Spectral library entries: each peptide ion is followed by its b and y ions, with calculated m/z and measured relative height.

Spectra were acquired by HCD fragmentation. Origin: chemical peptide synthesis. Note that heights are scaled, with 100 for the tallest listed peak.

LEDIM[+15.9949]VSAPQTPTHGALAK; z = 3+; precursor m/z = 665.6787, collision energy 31
147.113 = 11 <y(1)>,
218.150 = 9 <y(2)>,
243.134 = 39 <b(2)>,
331.234 = 4 <y(3)>,
358.161 = 77 <b(3)>,
397.730 = 11 <y(8)(2+)>,
402.271 = 2 <y(4)>,
448.253 = 6 <y(9)(2+)>,
459.293 = 9 <y(5)>,
471.245 = 9 <b(4)>,
512.283 = 2 <y(10)(2+)>,
560.809 = 100 <y(11)(2+)>,
596.328 = 24 <y(12)(2+)>,
618.280 = 9 <b(5)>,
639.844 = 35 <y(13)(2+)>,
689.378 = 28 <y(14)(2+)>,
697.399 = 4 <y(7)>,
717.349 = 6 <b(6)>,
762.896 = 32 <y(15)(2+)>,
794.452 = 54 <y(8)>,
804.381 = 2 <b(7)>,
819.438 = 4 <y(16)(2+)>,
875.418 = 6 <b(8)>,
876.951 = 15 <y(17)(2+)>,
895.500 = 25 <y(9)>,
941.472 = 6 <y(18)(2+)>,
1023.558 = 5 <y(10)>,
1120.611 = 44 <y(11)>,
1191.648 = 8 <y(12)>,
1278.680 = 12 <y(13)>,
1377.749 = 3 <y(14)>

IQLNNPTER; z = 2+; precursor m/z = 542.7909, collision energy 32
175.119 = 11 <y(1)>,
242.150 = 54 <b(2)>,
251.635 = 1 <y(4)(2+)>,
304.162 = 3 <y(2)>,
355.234 = 5 <b(3)>,
365.678 = 1 <y(6)(2+)>,
405.209 = 3 <y(3)>,
486.249 = 3 <y(8)(2+)>,
502.262 = 32 <y(4)>,
583.320 = 1 <b(5)>,
616.305 = 14 <y(5)>,
730.348 = 42 <y(6)>,
843.432 = 100 <y(7)>,
910.463 = 1 <b(8)>,
971.490 = 9 <y(8)>

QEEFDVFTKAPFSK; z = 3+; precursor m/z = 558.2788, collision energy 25
147.113 = 20 <y(1)>,
234.145 = 4 <y(2)>,
258.108 = 23 <b(2)>,
387.151 = 8 <b(3)>,
389.727 = 5 <y(7)(2+)>,
463.261 = 17 <y(8)(2+)>,
478.266 = 14 <y(4)>,
512.795 = 16 <y(9)(2+)>,
549.303 = 21 <y(5)>,
570.308 = 34 <y(10)(2+)>,
643.843 = 87 <y(11)(2+)>,
677.398 = 7 <y(6)>,
708.364 = 100 <y(12)(2+)>,
772.885 = 46 <y(13)(2+)>,
778.446 = 8 <y(7)>,
925.514 = 7 <y(8)>

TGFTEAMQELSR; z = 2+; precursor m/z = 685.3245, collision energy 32
159.076 = 13 <b(2)>,
175.119 = 12 <y(1)>,
262.151 = 14 <y(2)>,
306.145 = 24 <b(3)>,
375.235 = 17 <y(3)>,
407.193 = 11 <b(4)>,
504.278 = 17 <y(4)>,
536.235 = 2 <b(5)>,
632.336 = 31 <y(5)>,
763.377 = 68 <y(6)>,
834.414 = 97 <y(7)>,
963.456 = 82 <y(8)>,
1064.504 = 100 <y(9)>,
1211.573 = 5 <y(10)>,
1268.594 = 3 <y(11)>